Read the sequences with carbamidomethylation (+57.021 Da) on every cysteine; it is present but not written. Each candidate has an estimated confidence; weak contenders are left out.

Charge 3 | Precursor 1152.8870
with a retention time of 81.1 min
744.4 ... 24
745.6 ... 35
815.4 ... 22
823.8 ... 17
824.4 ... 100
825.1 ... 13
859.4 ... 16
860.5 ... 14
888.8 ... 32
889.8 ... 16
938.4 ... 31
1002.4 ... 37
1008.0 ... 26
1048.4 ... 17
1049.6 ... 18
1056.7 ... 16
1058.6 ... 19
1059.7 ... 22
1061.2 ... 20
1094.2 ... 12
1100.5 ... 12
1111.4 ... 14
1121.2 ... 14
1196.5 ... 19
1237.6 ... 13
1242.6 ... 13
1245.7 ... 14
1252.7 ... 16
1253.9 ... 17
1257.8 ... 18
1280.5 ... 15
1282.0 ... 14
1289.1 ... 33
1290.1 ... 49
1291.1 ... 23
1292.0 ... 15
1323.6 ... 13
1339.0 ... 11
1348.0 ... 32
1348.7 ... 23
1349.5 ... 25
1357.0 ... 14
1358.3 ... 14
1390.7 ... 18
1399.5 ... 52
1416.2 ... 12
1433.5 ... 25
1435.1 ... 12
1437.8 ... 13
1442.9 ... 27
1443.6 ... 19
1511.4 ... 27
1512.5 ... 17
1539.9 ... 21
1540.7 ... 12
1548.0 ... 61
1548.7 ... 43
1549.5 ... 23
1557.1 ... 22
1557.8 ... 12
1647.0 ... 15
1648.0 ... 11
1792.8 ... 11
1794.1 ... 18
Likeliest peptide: QFCHSGYANGFALKVEPSQFGRDDTALN(deam)GIR, 0.60; else QFCHSGYANGFALKVEPSQ(deam)FGRDDTALNGIR, 0.10
Neutral mass: 3455.639 Da
Ions assigned (first sequence): 745.6 (y7), 824.4 (y15(2+)), 888.8 (y16(2+)), 938.4 (y17(2+)), 1002.4 (y18(2+)), 1008.0 (y28(3+)), 1048.4 (b9-NH3), 1196.5 (y22(2+)), 1253.9 (y23(2+)), 1289.1 (y24(2+)), 1290.1 (b23-H2O(2+)), 1323.6 (b12-NH3), 1357.0 (b24(2+)), 1399.5 (y26(2+)), 1442.9 (y27(2+) or b26(2+)), 1511.4 (y28(2+)), 1548.0 (b28-H2O(2+)), 1557.1 (b28(2+))

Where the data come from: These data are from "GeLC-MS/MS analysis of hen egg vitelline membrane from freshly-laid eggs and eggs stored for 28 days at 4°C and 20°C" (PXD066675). The sample was obtained from Gallus gallus. Conditions of this sample: strain: Lohmann Tradition laying hens; material: egg vitelline membrane; time: 0 days (freshly laid); treatment: none (freshly laid). Proteins were cut into peptides with trypsin. Spectra from LTQ Orbitrap Velos. Fragment tolerance: 0.5 m/z.